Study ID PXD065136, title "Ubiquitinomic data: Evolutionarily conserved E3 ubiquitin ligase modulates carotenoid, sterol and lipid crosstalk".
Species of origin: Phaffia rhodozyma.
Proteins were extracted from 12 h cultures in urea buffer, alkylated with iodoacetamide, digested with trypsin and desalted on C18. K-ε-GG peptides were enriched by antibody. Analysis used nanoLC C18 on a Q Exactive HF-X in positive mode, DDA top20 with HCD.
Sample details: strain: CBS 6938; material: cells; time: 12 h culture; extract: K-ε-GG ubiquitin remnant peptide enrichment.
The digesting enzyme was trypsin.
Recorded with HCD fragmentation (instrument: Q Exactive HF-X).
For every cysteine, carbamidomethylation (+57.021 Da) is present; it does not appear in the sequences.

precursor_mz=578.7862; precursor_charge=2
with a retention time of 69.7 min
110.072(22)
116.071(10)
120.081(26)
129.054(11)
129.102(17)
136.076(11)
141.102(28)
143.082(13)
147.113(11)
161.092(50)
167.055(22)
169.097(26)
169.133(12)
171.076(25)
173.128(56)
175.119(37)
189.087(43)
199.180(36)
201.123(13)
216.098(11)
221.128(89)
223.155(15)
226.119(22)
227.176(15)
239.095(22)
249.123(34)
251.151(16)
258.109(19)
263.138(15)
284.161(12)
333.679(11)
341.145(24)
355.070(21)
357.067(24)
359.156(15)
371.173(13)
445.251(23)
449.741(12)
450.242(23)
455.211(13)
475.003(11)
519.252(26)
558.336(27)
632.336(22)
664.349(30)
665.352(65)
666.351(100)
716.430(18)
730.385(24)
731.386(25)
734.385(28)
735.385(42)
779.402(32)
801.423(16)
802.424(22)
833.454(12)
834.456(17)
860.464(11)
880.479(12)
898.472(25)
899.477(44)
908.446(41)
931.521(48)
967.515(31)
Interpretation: TFEFITNER
Reliability: firm
Could also be: none
Formula: C52H77N13O17 | Monoisotopic mass: 1155.5560 Da | Precursor mass error: +1.6 ppm | Bond coverage: 5 of 8
Ions assigned:
imm F	120.081
y_1	175.119
a_2	221.128
b_2	249.123
y_4	519.252
y_5	632.336
y_6	779.402
y_7	908.446
Likely interfering peptide: HIGPLTDVPAGDIGVGGR/3 at m/z 577.65, with b_2 251.151, y_5 445.251, y_6 558.336, y_8 730.385, b_7 734.385, y_9 801.423, b_8 833.454, y_10 898.472